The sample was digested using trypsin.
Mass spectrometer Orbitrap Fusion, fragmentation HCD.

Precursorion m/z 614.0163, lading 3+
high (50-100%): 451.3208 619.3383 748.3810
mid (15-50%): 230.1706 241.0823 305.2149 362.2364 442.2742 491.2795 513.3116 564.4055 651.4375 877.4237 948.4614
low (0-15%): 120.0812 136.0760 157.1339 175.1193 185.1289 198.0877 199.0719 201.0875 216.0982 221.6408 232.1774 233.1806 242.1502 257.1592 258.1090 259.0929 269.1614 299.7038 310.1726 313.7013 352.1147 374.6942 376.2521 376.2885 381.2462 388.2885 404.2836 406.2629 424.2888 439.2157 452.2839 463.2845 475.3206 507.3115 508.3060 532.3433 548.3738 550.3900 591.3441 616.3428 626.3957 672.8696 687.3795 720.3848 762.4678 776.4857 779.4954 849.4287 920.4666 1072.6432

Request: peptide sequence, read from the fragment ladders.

Given a precursor m/z of 614.0163 and a charge of 3+, the neutral mass equals 1839.027 Da.

Stepping through the y ions from the C-terminus, beginning from water plus a proton (19.018):
y1 451.3208: +432.3030 = K(+304.21)
y2 564.4055: +113.0847 = L/I
y3 651.4375: +87.0320 = S
y4 779.4954: +128.0579 = Q
Gap from the last y ion to MH+: 1060.54 = an unread stretch

b series from the N-terminal end, starting value H+ (1.007):
b1 362.2364: +361.2291 = G with the terminal +304.21
b2 491.2795: +129.0431 = E
b3 619.3383: +128.0588 = Q
b4 748.3810: +129.0427 = E
b5 877.4237: +129.0427 = E
b6 948.4614: +71.0377 = A

From b 948.4614, y 779.4954 and the neutral mass: 113.08 = L/I

Matched peptide: [TMTpro]-GEQEEALQSLK[TMTpro]. Calculated mass: 1839.023 Da. Telling L from I takes more than these masses.

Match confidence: secure
Peak labels:
ion	m/z
y1	451.3208
y2	564.4055
y3	651.4375
y4	779.4954
b1	362.2364
b2	491.2795
b3	619.3383
b4	748.3810
b5	877.4237
b6	948.4614
y4-17	762.4678
y4-18^2	381.2462
a2	463.2845
a3	591.3441
a4	720.3848
a5	849.4287
a6	920.4666
AL-28 internal	157.1339
AL internal	185.1289
QS-18 internal	198.0877
EA internal	201.0875
QS internal	216.0982
EE-18 internal	241.0823
LQ internal	242.1502
EQ internal	258.1090
EE internal	259.0929
cleaved tag	305.2149